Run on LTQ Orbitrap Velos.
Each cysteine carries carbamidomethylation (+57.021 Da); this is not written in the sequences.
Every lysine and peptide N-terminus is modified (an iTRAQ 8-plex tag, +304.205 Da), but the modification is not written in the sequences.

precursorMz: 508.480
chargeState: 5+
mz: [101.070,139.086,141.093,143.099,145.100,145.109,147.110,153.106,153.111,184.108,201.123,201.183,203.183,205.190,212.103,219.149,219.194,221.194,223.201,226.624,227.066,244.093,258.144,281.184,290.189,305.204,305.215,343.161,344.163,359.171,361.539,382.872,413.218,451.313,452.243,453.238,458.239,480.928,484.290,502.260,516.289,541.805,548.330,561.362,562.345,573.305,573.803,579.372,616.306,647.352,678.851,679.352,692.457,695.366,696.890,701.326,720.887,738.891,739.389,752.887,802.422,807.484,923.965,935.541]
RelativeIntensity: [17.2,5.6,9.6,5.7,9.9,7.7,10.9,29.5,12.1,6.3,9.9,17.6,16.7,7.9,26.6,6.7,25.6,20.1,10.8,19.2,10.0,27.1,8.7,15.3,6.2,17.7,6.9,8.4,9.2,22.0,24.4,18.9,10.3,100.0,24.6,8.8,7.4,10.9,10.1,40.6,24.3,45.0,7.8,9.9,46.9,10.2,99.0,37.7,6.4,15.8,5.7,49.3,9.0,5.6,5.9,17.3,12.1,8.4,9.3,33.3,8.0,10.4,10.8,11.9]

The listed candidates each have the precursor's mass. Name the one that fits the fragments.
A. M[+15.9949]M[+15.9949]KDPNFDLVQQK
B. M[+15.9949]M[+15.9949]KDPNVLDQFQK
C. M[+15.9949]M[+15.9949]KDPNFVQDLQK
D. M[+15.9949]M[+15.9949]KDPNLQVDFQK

C, M[+15.9949]M[+15.9949]KDPNFVQDLQK. Matched ions (b and y): 10 for A, 10 for B, 14 for C and 9 for D.

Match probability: 0.99
Peak identities:
451.313,y1
573.803,b4++
679.352,b6++
562.345,y2-NH3
579.372,y2
752.887,b7++
244.093,internal QD
212.103,internal PN
452.243,b1
516.289,b3++
359.171,internal PNF
701.326,internal PNFVQD
101.070,immonium Q
935.541,y5
923.965,b10++
807.484,y4
561.362,y2-H2O
692.457,y3
343.161,internal VQD
802.422,b8++
548.330,internal KD
458.239,internal PNFV
305.215,cleaved tag
184.108,internal PN-CO
290.189,y2++
696.890,y9++
695.366,internal M[+15.9949]KD